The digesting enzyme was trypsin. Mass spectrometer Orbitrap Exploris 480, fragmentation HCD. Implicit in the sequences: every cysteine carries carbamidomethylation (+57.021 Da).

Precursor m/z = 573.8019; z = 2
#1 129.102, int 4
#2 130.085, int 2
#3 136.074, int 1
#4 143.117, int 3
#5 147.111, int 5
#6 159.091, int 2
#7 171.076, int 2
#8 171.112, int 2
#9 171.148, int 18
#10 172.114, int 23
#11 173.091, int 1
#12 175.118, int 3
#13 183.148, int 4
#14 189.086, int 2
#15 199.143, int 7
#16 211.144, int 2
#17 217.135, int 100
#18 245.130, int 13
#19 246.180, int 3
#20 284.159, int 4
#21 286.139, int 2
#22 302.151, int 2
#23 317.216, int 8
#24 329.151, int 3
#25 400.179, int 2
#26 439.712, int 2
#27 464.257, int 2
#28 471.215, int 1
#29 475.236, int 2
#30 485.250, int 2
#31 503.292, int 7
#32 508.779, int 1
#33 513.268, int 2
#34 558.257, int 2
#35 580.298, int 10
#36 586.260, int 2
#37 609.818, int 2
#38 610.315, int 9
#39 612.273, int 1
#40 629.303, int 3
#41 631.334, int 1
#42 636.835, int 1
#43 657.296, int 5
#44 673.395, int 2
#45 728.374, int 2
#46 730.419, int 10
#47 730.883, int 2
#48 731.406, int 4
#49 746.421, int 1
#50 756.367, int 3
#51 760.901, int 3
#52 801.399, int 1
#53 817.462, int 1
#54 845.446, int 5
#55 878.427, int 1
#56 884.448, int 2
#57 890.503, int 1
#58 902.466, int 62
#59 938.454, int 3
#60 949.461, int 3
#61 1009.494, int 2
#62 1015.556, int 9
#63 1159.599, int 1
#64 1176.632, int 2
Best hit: MIGDGVAWAVK
Confidence: 99%
Modifications: none
Formula: C52H83N13O14S
Calculated monoisotopic mass: 1145.5903 Da
Precursor error: -0.9 ppm
Explained intensity: 61%
Cleavages seen: 9 of 10
Neutral mass: 1145.589 Da
Residues the ladder does not order: V6-A7
Peak identities: 217.14 = a2, 902.47 = y9, 245.13 = b2, 730.42 = y7, 1015.56 = y10, 317.22 = y3, 503.29 = y4, 845.45 = y8, 147.11 = y1, 129.10 = y1-H2O, 246.18 = y2, 143.12 = int(IG-CO), 130.09 = y1-NH3, 302.15 = b3, 171.11 = int(IG), 884.45 = y9-H2O, 286.14 = int(IGD), 673.40 = y6, 159.09 = immonium W